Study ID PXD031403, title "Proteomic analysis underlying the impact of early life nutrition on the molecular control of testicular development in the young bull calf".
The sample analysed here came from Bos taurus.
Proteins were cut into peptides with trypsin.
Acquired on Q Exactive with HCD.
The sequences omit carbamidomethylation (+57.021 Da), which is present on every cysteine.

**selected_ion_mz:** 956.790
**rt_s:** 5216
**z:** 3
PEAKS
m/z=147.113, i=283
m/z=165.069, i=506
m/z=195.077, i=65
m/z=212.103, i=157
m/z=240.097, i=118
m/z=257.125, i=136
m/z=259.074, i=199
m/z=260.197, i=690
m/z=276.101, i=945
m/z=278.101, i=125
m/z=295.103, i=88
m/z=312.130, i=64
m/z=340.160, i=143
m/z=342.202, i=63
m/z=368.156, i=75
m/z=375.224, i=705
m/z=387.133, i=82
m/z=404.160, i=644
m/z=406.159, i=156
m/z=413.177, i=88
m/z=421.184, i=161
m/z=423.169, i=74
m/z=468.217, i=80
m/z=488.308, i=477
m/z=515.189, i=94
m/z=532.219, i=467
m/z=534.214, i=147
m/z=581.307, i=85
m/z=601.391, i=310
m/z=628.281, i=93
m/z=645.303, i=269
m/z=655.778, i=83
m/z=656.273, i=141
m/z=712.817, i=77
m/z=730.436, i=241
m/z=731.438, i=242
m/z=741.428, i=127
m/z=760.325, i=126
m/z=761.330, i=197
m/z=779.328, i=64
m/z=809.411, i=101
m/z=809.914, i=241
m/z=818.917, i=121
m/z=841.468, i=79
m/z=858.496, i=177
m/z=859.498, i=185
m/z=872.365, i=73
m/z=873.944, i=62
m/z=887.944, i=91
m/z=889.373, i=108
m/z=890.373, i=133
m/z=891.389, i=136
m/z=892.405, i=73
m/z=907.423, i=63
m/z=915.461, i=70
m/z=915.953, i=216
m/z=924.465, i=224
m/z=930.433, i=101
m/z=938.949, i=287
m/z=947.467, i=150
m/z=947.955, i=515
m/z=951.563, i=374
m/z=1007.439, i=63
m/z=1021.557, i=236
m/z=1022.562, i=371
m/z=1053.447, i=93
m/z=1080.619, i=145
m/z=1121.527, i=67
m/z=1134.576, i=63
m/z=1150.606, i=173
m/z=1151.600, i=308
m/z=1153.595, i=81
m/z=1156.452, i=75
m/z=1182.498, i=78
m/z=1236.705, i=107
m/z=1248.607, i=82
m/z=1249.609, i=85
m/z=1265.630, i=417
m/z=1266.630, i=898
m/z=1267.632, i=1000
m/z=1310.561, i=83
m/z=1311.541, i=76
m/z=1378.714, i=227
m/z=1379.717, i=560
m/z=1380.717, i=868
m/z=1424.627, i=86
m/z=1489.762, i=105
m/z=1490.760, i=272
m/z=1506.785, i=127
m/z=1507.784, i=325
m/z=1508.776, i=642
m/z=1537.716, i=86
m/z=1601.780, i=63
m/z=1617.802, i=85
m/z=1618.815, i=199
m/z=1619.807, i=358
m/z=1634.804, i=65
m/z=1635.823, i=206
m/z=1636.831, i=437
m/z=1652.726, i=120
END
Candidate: EMAEMRARMQQQLDEYQELLDIK
Reliability: firm
Other candidates: none
Formula: C120H198N34O41S3
Backbone bonds with an ion: 13 of 22
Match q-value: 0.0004
Source protein: Prelamin-A/C (LMNA, A0AAA9SIS5)
Position in protein: 344-366
Taxon: Bos taurus
Neutral mass: 2867.348 Da
Order taken from the database: E1-R8, M9-Q11
Fragment assignments: y1+ at 147.113, y2+ at 260.197, y3+ at 375.224, y4+ at 488.308, y5+ at 601.391, y6+ at 730.436, y7+ at 858.496, y8+ at 1021.557, y9+ at 1150.606, y10+ at 1265.630, y11+ at 1378.714, y12+ at 1506.785, y15++ at 947.467, y7-NH3+ at 841.468, y10-NH3+ at 1248.607, y13-NH3+ at 1617.802, y13-NH3++ at 809.411, y15-NH3++ at 938.949, int. LLD at 342.202, y7+ isotope at 859.498, y10-NH3+ isotope at 1249.609